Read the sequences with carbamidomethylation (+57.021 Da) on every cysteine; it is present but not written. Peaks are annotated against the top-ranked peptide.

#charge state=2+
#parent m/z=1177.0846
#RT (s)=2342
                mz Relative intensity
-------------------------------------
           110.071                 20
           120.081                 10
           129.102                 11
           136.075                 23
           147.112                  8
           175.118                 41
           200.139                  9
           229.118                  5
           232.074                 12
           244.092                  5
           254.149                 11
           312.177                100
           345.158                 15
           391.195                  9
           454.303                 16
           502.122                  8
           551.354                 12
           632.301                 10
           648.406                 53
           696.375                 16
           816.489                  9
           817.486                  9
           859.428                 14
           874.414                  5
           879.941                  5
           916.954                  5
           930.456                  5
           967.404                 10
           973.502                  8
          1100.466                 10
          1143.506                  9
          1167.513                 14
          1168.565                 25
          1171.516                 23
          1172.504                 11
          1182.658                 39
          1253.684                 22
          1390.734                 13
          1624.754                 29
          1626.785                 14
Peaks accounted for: 175.118 y(1) | 312.177 y(2) | 696.375 y(6) | 859.428 y(7) | 1182.658 y(10) | 1253.684 y(11) | 1390.734 y(12) | 391.195 b(3) | 1100.466 b(9) | 1171.516 b(10) | 200.139 a(2) | 1143.506 a(10) | 1168.565 precursor-NH3^2+ | 229.118 int LD | 244.092 int QD | 110.071 imm H | 136.075 imm Y
ID: NLYSQDNQHAPLLYGVLDHR (prob. 0.90)
Calculated mass: 2352.1611 Da
Backbone bonds with an ion: 8 of 19
Measured neutral mass: 2352.155 Da
Residues whose order the peaks leave open: N1-Y3, S4-Q8, P11-L13, G15-D18

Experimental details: The sample is from Homo sapiens. Chromosome-centric human proteome profiling (chromosomes 1, 8 and 20) of two hepatocellular carcinoma cell lines, MHCC97H and HCCLM3. Each cell line lysate was digested, fractionated into 24 reversed-phase fractions and analysed in two technical replicates. How were the ions fragmented? By HCD.